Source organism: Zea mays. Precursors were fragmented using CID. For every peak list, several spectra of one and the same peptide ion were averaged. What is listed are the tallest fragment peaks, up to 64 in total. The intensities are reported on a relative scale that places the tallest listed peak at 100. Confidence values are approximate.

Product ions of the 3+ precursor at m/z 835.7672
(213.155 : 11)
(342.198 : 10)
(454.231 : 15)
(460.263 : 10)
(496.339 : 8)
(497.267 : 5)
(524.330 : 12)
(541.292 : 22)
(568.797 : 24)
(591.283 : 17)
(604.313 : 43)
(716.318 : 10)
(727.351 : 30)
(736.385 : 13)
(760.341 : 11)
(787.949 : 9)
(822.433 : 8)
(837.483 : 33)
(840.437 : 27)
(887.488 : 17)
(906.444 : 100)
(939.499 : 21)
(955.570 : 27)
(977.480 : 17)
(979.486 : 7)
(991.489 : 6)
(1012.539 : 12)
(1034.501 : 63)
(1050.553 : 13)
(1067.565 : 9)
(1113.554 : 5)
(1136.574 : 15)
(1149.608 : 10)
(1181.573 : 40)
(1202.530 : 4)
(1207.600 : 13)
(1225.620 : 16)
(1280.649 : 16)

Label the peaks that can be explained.
460.263 [y4]; 906.444 [y8]; 977.480 [y9 +A]; 1034.501 [y10 +G]; 1181.573 [y11 +F]; 591.283 [y11++]; 1280.649 [y12 +V]; 213.155 [b2 +VI]; 342.198 [b3 +E]; 541.292 [b6 +AGA]; 727.351 [b8 +N[Deamidated]A]; 840.437 [b9 +I]; 939.499 [b10 +V]; 1067.565 [b12 +AG]; 1225.620 [b14 +SA]; 822.433 [b9-H2O]; 1136.574 [b13-H2O]; 1207.600 [b14-H2O]

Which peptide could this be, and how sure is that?
VIEAGAN[Deamidated]AIVAGSAVFGAPDYAEAIK
Match confidence: confident, 99%
Other possibilities: -

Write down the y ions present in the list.
y4, y8, y9, y10, y11 and y12.

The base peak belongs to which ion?
m/z 906.444 is y8: the last 8 residues (PDYAEAIK), charge 1+.

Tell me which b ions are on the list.
b2, b3, b6, b8, b9, b10, b12 and b14.